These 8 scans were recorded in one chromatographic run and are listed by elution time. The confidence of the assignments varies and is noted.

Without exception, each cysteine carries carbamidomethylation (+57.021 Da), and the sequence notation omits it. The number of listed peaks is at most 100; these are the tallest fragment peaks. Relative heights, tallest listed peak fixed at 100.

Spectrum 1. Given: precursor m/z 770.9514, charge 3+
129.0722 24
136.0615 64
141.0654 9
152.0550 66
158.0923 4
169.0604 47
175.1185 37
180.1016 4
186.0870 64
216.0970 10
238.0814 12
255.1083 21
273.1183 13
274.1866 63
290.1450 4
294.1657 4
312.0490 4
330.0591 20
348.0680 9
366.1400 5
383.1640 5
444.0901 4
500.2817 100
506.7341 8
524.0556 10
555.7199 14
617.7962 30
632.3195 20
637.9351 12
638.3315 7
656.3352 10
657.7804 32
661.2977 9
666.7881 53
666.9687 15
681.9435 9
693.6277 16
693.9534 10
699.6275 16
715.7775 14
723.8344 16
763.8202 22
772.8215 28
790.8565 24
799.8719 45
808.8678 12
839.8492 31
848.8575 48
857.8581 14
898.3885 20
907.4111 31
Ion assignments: 158.0923: a2 | 169.0604: b2-NH3 | 175.1185: y1 | 186.0870: b2 | 255.1083: b3-H2O | 273.1183: b3 | 274.1866: y2 | 383.1640: b4-H2O | 500.2817: y4 | 656.3352: y6-H3PO4 | 666.7881: y11-H3PO4²⁺ | 715.7775: y11²⁺ | 772.8215: y13-H3PO4²⁺
What it could be:
* GQSQTS[+79.9663]PDHRS[+79.9663]DTSS[+79.9663]PEVR 35%
* GQSQTS[+79.9663]PDHRSDT[+79.9663]SS[+79.9663]PEVR 25%
* GQSQTS[+79.9663]PDHRS[+79.9663]DTS[+79.9663]SPEVR 10%
* GQSQTS[+79.9663]PDHRSDT[+79.9663]S[+79.9663]SPEVR 5%
* something unlisted 25%
The peaks do not settle the modification site.

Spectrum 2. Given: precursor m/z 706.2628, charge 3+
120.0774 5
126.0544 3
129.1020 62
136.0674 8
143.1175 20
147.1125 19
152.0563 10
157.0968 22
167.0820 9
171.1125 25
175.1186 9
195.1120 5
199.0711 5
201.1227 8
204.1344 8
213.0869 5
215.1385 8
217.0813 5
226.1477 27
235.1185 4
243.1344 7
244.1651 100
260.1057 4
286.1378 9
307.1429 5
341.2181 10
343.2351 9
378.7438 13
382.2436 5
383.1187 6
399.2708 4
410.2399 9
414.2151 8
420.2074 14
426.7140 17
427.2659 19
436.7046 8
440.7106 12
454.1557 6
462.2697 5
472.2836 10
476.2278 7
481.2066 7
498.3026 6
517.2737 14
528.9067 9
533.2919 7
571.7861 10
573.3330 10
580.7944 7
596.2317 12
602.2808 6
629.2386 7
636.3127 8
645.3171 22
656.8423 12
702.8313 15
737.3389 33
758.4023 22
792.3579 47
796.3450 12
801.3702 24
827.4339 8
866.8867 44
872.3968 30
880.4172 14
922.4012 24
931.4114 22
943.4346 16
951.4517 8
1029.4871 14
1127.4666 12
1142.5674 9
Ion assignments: 129.1020: y1-H2O | 147.1125: y1 | 244.1651: y2 | 343.2351: y3 | 399.2708: a4 | 410.2399: b4-NH3 | 427.2659: b4 | 436.7046: y8-H3PO4²⁺ | 498.3026: b5 | 872.3968: y8-H3PO4 | 943.4346: y9-H3PO4
What it could be:
* KNAIAS[+79.9663]DS[+79.9663]EADS[+79.9663]DTEVPK 90%
Formula: C76H128N21O43P3 | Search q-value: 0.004 | From protein: RNA polymerase-associated protein LEO1 (LEO1, Q8WVC0) | Protein positions: 289-306 | Stretches of unproven order: K1-I4, S6-E15

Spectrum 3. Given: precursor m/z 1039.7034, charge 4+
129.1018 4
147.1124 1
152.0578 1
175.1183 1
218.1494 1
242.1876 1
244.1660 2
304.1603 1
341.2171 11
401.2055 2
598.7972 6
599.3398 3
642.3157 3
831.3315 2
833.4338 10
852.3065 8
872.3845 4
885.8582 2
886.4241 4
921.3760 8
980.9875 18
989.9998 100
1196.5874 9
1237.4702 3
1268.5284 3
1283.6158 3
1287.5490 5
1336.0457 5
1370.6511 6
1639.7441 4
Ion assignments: 129.1018: y1-H2O | 147.1124: y1 | 218.1494: y2 | 598.7972: y11²⁺ | 642.3157: y12²⁺ | 852.3065: b8-H3PO4 | 872.3845: b17-H3PO4²⁺ | 885.8582: b16²⁺ | 886.4241: y8 | 921.3760: b17²⁺ | 1196.5874: y11 | 1283.6158: y12 | 1287.5490: b25-H3PO4²⁺ | 1370.6511: y13
What it could be:
* NTADHDES[+79.9663]PPRTPTGNAPSSESDIDISSPNVSHDESIAK selected as M+1 65%
* NTADHDESPPRT[+79.9663]PTGNAPSSESDIDISSPNVSHDESIAK selected as M+1 10%
* NT[+79.9663]ADHDESPPRTPTGNAPSSESDIDISSPNVSHDESIAK selected as M+1 5%
* something unlisted 20%
The peaks do not settle the modification site.
From protein: Histone acetyltransferase KAT7 (KAT7, O95251) | Protein positions: 117-155

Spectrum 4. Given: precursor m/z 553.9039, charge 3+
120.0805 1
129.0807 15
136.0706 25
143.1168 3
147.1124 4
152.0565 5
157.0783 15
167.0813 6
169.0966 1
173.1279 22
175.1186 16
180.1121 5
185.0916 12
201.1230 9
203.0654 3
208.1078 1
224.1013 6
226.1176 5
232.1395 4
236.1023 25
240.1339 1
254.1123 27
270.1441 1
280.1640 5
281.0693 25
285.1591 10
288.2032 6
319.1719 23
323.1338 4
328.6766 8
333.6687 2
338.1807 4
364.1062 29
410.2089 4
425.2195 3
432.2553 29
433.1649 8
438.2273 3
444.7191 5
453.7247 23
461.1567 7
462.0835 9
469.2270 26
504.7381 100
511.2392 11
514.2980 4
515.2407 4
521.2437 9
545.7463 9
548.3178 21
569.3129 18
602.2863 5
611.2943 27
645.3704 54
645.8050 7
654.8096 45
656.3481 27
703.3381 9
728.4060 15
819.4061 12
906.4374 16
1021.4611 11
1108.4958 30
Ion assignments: 167.0813: int(PS-H2O) | 173.1279: int(SL-CO) | 175.1186: y1 | 185.0916: int(PS) | 201.1230: int(SL) | 203.0654: int(SD) | 232.1395: y2 | 254.1123: b3-H3PO4 | 285.1591: y5²⁺ | 319.1719: y3 | 328.6766: y6²⁺ | 338.1807: int(SHL) | 410.2089: y7²⁺ | 432.2553: y4 | 444.7191: y8-H2O²⁺ | 453.7247: y8²⁺ | 469.2270: y13³⁺ | 511.2392: y9²⁺ | 521.2437: p-H3PO4³⁺ | 545.7463: y10-H2O²⁺ | 569.3129: y5 | 602.2863: y11-H2O²⁺ | 611.2943: y11²⁺ | 645.8050: y12-H2O²⁺ | 654.8096: y12²⁺ | 656.3481: y6 | 703.3381: y13²⁺ | 819.4061: y7 | 906.4374: y8 | 1021.4611: y9 | 1108.4958: y10
What it could be:
* SS[+79.9663]PSLSDSYSHLSGR 80%
* S[+79.9663]SPSLSDSYSHLSGR 20%
The peaks do not settle the modification site.
From protein: GRB10-interacting GYF protein 1 (GIGYF1, O75420) | Protein positions: 862-876

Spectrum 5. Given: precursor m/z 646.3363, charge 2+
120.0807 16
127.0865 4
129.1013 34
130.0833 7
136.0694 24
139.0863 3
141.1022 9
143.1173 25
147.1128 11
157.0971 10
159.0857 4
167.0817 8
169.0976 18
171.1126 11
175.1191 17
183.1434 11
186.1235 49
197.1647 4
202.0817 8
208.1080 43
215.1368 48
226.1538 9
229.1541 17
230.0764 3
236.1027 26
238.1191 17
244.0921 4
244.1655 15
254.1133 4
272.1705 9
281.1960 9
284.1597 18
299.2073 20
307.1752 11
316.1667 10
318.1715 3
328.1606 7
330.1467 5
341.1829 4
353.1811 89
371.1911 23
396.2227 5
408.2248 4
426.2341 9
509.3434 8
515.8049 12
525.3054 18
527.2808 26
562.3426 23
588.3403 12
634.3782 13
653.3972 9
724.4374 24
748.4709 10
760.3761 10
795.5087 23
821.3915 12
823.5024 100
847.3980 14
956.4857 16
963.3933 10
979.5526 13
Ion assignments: 169.0976: b2-NH3 | 186.1235: b2 | 215.1368: y2 | 281.1960: b3-H2O | 284.1597: y3-H3PO4 | 299.2073: b3 | 371.1911: y4-H3PO4 | 426.2341: int(PLGSA) | 509.3434: b5 | 525.3054: int(PLGSAV) | 653.3972: b7 | 724.4374: b8 | 795.5087: a9 | 823.5024: b9 | 979.5526: b11-H3PO4
What it could be:
* KGLPLGSAVSS[+79.9663]PV 95%
Formula: C54H95N14O20P | From protein: Nuclear pore complex protein Nup133 (NUP133, Q8WUM0) | Protein positions: 35-47 | Stretches of unproven order: K1-G2, P4-L5, G6-S7, S10-S11, P12-V13

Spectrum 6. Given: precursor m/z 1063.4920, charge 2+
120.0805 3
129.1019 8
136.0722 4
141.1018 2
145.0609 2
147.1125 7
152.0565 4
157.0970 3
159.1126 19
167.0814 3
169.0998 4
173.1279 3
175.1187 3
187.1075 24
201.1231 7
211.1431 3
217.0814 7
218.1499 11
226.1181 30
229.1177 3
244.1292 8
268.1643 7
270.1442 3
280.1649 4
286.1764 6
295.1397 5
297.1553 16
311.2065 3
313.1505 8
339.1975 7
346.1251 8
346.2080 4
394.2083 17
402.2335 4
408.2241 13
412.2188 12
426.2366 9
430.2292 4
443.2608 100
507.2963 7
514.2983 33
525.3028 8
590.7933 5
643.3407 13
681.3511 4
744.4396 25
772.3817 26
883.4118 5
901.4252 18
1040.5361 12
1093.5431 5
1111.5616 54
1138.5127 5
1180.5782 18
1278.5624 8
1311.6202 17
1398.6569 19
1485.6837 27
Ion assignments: 129.1019: y1-H2O | 145.0609: int(GS) | 147.1125: y1 | 157.0970: int(VG) | 159.1126: a2 | 187.1075: b2 | 201.1231: y2-NH3 | 211.1431: int(PL) | 218.1499: y2 | 226.1181: int(PQ) | 244.1292: int(VGS) | 268.1643: b3-H2O | 286.1764: b3 | 297.1553: int(APQ) | 346.2080: y3 | 402.2335: a5 | 412.2188: b5-H2O | 426.2366: y4-NH3 | 430.2292: b5 | 443.2608: y4 | 514.2983: y5 | 525.3028: b6-H2O | 590.7933: y11-H3PO4²⁺ | 643.3407: y6 | 772.3817: y7 | 883.4118: y8-H2O | 901.4252: y8 | 1093.5431: y10-H2O | 1111.5616: y10 | 1180.5782: y11-H3PO4 | 1278.5624: y11 | 1311.6202: y12-H3PO4 | 1398.6569: y13-H3PO4 | 1485.6837: y14-H3PO4
What it could be:
* SVVGSLSSMS[+79.9663]PLEEEAPQAK 99%
Formula: C86H145N22O36PS | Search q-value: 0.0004 | From protein: Symplekin (SYMPK, Q92797) | Protein positions: 501-520 | Stretches of unproven order: S1-V2, G4-S5, L6-M9, P11-L12

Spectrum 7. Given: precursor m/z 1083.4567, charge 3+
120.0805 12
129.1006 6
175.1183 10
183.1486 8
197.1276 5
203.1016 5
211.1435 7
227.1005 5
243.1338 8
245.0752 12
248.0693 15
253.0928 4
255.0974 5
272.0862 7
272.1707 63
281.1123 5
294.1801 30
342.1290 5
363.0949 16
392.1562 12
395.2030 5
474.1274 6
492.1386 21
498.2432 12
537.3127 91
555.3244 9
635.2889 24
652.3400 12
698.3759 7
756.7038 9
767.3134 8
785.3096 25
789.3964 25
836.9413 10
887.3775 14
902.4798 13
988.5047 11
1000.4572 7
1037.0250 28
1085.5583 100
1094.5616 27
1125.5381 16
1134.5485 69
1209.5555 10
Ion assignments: 175.1183: y1 | 183.1486: int(PL-CO) | 197.1276: int(PV) | 211.1435: int(PL) | 227.1005: int(EP) | 245.0752: int(DE) | 248.0693: b2 | 253.0928: int(HD) | 272.1707: y2 | 342.1290: int(DEP) | 363.0949: b3 | 392.1562: int(PLT[+79.9663]) | 395.2030: y7-H3PO4²⁺ | 474.1274: b4-H2O | 492.1386: b4 | 537.3127: y5-H3PO4 | 635.2889: y5 | 652.3400: y6-H3PO4 | 785.3096: b7-H3PO4 | 789.3964: y7-H3PO4 | 836.9413: y15-H3PO4²⁺ | 887.3775: y7 | 902.4798: y8-H3PO4 | 1000.4572: y8 | 1134.5485: y20-H3PO4²⁺
What it could be:
* SCDEPLT[+79.9663]PPPHS[+79.9663]PTSMLQLIHDPVS[+79.9663]PR 80%
* something unlisted 20%

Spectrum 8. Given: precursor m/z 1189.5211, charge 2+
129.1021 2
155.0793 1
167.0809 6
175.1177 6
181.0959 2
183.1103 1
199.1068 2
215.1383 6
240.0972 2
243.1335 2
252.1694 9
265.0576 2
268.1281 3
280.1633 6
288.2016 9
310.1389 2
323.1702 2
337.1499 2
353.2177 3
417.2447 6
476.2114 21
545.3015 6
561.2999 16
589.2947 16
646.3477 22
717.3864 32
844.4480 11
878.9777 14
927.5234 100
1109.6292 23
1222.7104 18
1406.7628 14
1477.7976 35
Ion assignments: 175.1177: y1 | 199.1068: a2 | 215.1383: int(EL-CO) | 243.1335: int(EL) | 265.0576: int(PS[+79.9663]) | 288.2016: y2 | 310.1389: b3-H3PO4 | 417.2447: y3 | 545.3015: y4 | 646.3477: y5 | 717.3864: y6 | 927.5234: y8 | 1109.6292: y10-H3PO4 | 1222.7104: y11-H3PO4
What it could be:
* EPT[+79.9663]PS[+79.9663]IASDIS[+79.9663]LPIATQELR 50%
* EPT[+79.9663]PSIAS[+79.9663]DIS[+79.9663]LPIATQELR 35%
* EPTPS[+79.9663]IAS[+79.9663]DIS[+79.9663]LPIATQELR 10%
The peaks do not settle the modification site.
From protein: Extended synaptotagmin-2 (ESYT2, A0FGR8) | Protein positions: 751-770

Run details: Sample: Homo sapiens. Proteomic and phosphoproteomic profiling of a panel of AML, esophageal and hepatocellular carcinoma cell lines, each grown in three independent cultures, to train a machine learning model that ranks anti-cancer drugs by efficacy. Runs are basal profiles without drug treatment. The sample: material: cancer cell line. Digestion enzyme: trypsin. Instrument used: Q Exactive Plus.